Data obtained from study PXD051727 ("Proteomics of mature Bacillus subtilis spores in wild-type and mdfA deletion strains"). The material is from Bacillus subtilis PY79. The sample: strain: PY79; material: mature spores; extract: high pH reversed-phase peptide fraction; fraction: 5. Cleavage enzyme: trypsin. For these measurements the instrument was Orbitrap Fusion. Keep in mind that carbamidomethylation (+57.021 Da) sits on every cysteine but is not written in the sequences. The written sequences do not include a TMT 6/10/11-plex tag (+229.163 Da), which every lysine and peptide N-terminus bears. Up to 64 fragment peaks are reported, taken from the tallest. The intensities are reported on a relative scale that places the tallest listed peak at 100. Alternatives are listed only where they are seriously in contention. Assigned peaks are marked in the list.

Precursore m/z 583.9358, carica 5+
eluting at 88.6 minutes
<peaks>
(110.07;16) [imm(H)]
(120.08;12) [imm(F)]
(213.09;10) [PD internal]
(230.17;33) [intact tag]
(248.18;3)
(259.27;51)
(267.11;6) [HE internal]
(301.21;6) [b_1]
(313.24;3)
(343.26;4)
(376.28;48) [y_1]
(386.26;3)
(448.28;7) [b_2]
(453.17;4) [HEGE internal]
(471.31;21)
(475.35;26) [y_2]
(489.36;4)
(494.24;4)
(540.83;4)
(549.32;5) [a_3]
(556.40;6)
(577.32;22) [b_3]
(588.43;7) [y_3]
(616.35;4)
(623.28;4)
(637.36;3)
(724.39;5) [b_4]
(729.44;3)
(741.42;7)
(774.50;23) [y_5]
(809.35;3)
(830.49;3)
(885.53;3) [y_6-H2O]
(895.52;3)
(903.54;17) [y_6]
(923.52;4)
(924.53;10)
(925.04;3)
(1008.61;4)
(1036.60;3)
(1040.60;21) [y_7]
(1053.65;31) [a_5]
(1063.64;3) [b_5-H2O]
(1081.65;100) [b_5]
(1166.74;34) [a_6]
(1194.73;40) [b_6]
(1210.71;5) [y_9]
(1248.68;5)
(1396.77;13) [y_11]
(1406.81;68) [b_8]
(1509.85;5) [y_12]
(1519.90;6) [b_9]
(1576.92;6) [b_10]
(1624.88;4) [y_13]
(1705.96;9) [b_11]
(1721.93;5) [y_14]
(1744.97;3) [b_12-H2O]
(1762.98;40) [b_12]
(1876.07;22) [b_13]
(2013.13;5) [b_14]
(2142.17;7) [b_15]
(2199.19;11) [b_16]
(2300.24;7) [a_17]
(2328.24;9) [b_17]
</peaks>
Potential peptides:
  AFEFKLPDIGEGIHEGEIVK	confident, 99%
Chemical formula: C127[13C]12H218N27[15N]3O37
Calculated mass: 2914.6413 Da
Matched intensity: 81%
Backbone bonds with an ion: 19 of 19
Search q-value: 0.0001
Protein: Dihydrolipoyllysine-residue acetyltransferase component of pyruvate dehydrogenase complex (pdhC, P21883)
Location: 2-21
Order not shown by the fragments: none